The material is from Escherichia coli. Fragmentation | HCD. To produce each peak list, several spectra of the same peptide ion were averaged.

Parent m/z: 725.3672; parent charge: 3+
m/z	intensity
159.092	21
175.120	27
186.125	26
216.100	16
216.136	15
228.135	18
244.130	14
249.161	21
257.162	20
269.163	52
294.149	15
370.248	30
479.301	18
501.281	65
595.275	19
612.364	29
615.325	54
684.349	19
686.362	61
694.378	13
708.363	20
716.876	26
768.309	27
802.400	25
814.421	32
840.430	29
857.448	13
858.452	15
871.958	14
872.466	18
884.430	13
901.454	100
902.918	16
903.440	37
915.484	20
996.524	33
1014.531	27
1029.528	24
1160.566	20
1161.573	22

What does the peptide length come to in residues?
20 residues.

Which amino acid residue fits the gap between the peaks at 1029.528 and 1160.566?
The residue mass of methionine (M) is 131.040, which matches the gap of 131.038.

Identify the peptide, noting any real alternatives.
SKAASEEVINMLSQANPQTR (confidence 0.99)

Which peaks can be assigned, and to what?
[(175.120, "y1"), (216.100, "int. SQ"), (216.136, "b2"), (228.135, "int. IN"), (269.163, "b3-H2O"), (501.281, "y4"), (615.325, "y5"), (686.362, "y6"), (802.400, "b8"), (814.421, "y7"), (884.430, "y8-NH3"), (901.454, "y8"), (915.484, "b9"), (996.524, "y9-H2O"), (1014.531, "y9"), (1029.528, "b10"), (1160.566, "b11"), (1161.573, "b11 iso1")]

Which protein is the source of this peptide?
Uncharacterized protein YbjS (ybjS, P75821), residues 143 to 162.

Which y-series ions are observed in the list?
y1, y4, y5, y6, y7, y8 and y9.

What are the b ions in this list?
b2, b8, b9, b10 and b11.